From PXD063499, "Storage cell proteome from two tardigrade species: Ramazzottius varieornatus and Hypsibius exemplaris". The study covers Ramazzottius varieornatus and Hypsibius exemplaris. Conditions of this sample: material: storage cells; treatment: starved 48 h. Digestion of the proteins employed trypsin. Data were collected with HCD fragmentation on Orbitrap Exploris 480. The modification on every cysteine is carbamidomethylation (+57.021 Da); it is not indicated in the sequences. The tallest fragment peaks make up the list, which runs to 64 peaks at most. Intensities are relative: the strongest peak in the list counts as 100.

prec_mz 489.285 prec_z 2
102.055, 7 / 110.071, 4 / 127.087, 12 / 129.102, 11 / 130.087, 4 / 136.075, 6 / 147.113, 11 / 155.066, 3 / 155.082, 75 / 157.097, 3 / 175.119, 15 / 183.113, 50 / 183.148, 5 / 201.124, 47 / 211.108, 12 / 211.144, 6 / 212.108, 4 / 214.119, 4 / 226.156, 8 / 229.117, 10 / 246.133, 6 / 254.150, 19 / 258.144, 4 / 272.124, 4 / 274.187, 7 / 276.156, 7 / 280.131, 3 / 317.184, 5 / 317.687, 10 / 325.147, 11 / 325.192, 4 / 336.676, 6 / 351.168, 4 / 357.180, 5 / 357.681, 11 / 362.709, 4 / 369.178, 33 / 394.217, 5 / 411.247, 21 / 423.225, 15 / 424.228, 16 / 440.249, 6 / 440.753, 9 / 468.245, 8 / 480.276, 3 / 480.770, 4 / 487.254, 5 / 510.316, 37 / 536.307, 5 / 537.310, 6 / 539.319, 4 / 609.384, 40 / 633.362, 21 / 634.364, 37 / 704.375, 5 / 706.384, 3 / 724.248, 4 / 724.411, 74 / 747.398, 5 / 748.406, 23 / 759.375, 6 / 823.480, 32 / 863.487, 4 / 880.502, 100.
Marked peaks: 110.071: imm H, 127.087: a2, 129.102: int GV-28, 155.082: b2, 157.097: int GV, 175.119: y1, 226.156: a3, 254.150: b3, 272.124: int GVD, 274.187: y2, 351.168: b4-18, 362.709: y6^2, 369.178: b4, 394.217: y3-17, 411.247: y3, 440.249: a5, 440.753: y8^2, 468.245: b5, 480.276: prec-18^2, 480.770: prec-17^2, 510.316: y4, 609.384: y5, 704.375: b7, 724.411: y6, 823.480: y7, 880.502: y8
Interpretation: PGVDVVHVR - fairly high
Mods: none
Elemental formula: C43H72N14O12
Intensity explained: 58%
Bonds covered: 8 of 8
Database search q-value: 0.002
Specificity: one end was not made by the enzyme
Stretches of unproven order: none